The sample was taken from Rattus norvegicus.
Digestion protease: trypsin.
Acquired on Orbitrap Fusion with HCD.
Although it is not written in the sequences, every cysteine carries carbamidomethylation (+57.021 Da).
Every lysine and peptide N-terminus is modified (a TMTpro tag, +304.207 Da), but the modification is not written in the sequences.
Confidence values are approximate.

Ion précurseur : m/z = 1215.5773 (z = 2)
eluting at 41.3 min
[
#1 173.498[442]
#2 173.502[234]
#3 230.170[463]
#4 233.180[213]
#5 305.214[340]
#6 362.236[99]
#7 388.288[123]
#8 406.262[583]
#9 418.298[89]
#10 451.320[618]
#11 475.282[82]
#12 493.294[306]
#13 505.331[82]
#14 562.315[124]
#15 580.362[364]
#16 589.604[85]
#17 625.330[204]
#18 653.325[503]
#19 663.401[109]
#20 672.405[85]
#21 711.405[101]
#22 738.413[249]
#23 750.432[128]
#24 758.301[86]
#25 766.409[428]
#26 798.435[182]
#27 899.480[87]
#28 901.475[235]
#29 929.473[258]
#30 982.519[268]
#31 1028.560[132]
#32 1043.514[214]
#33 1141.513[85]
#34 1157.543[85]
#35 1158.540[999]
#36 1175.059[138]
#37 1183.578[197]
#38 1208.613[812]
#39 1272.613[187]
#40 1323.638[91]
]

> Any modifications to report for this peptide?
Yes, record oxidation on M10.

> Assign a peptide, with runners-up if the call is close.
{"TSCLYNDPEM(ox)TSMEK": "99%"}

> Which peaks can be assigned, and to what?
b7 1158.540, y8-CH4SO 1208.613, y1 451.320, b1 406.262, b3 653.325, b4 766.409, y2 580.362, intact tag 305.214, b2 493.294, y6-CH4SO 982.519, b5 929.473, a4 738.413, a5 901.475, b6 1043.514, a3 625.330, precursor-CH4SO++ 1183.578, y8 1272.613, y4 798.435, y3 711.405, y9-CH4SO 1323.638, y5 899.480, y7-H2O 1157.543, b7-NH3 1141.513, b2-H2O 475.282

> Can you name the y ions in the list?
y1, y2, y3, y4, y5 and y8.

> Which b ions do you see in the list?
b1, b2, b3, b4, b5, b6 and b7.

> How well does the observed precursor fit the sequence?
Expected m/z 1215.5778; deviation -0.4 ppm.

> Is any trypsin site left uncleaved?
Count: 0.